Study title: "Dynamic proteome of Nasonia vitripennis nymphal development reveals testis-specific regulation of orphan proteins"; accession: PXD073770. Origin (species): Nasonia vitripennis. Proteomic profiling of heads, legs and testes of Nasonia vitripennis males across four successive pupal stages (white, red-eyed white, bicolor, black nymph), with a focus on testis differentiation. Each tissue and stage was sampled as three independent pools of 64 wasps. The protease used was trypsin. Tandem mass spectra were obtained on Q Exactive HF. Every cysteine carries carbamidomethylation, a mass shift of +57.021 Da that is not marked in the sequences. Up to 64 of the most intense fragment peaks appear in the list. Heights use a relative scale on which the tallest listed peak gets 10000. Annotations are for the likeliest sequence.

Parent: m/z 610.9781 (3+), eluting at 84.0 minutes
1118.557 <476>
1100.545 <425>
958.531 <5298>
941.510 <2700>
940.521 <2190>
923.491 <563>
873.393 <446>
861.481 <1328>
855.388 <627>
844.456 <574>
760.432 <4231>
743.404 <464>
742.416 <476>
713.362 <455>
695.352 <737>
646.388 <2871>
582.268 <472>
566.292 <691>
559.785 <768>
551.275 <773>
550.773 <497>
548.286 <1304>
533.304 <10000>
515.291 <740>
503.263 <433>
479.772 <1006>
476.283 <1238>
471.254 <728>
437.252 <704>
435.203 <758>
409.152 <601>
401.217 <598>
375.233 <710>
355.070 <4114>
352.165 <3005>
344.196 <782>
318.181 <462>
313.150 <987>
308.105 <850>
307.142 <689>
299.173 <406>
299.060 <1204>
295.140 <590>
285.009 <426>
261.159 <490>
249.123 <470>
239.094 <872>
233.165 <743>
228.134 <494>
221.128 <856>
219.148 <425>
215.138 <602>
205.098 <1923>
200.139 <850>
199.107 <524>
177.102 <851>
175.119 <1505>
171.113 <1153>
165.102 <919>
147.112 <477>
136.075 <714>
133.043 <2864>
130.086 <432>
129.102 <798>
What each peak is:
  133.043 imm. C(cam)
  171.113 int LG
  175.119 y1
  177.102 a2
  199.107 int PT
  200.139 int NL-CO
  205.098 b2
  215.138 int LT
  221.128 int TF-CO
  228.134 int NL
  233.165 int FL-CO
  249.123 int TF
  261.159 int FL
  295.140 int PTN-H2O
  308.105 int FC
  313.150 int PTN
  318.181 int GFL
  352.165 b3
  375.233 y3
  409.152 int TFC
  471.254 y9-NH3^2
  476.283 y4
  479.772 y9^2
  515.291 y5-H2O
  533.304 y5
  548.286 b5-H2O
  550.773 y10-H2O^2
  551.275 y10-NH3^2
  559.785 y10^2
  566.292 b5
  646.388 y6
  695.352 b6-H2O
  713.362 b6
  742.416 y7-H2O
  743.404 y7-NH3
  760.432 y7
  844.456 y8-NH3
  855.388 b7-H2O
  861.481 y8
  873.393 b7
  940.521 y9-H2O
  941.510 y9-NH3
  958.531 y9
  1100.545 y10-H2O
  1118.557 y10
Sequence: FGFLTFCPTNLGTTVR
Reliability: 99%
Modified residues: only the fixed ones
Elemental formula: C84H127N21O23S
Monoisotopic mass: 1829.9134 Da
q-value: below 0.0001